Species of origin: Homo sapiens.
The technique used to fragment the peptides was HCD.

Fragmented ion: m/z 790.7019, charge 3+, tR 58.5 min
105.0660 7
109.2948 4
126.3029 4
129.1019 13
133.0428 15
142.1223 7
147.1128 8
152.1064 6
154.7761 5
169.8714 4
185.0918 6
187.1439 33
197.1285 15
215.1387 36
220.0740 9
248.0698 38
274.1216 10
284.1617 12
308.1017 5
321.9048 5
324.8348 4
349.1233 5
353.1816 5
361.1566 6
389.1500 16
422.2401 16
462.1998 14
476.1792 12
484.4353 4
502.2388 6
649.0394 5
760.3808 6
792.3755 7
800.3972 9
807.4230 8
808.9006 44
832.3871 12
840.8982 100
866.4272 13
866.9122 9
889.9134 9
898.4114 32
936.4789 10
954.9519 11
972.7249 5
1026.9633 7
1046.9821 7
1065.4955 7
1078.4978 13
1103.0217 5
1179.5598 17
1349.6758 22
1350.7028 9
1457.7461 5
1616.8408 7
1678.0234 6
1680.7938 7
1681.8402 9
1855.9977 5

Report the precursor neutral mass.
From (m/z − 1.00728) × 3 we get 2369.084 Da.

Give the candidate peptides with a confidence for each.
LTSC[Carbamidomethyl]IDPSM[Oxidation]GLNEEQKEFQK, 99%

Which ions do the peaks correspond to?
129.1019 y1-H2O, 133.0428 immonium C(cam), 147.1128 y1, 185.0918 PS internal, 187.1439 a2, 197.1285 b2-H2O, 215.1387 b2, 220.0740 SC[Carbamidomethyl]-CO internal, 248.0698 SC[Carbamidomethyl] internal, 274.1216 C[Carbamidomethyl]I internal, 284.1617 b3-H2O, 361.1566 SC[Carbamidomethyl]I internal, 389.1500 C[Carbamidomethyl]ID internal, 422.2401 y3, 462.1998 b4, 476.1792 SC[Carbamidomethyl]ID internal, 792.3755 y13(2+), 807.4230 y6, 808.9006 y14-CH4SO(2+), 832.3871 y14-NH3(2+), 840.8982 y14(2+), 898.4114 y15(2+), 936.4789 y7, 954.9519 y16(2+), 1078.4978 y18(2+), 1179.5598 y9, 1349.6758 y11, 1680.7938 y14

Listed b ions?
b2 and b4.

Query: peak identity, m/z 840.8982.
m/z 840.8982 is due to y14(2+), that is, the last 14 residues (PSMGLNEEQKEFQK), charge 2+.

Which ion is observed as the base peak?
The annotation at m/z 840.8982 is y14(2+), which stands for the last 14 residues (PSMGLNEEQKEFQK), charge 2+.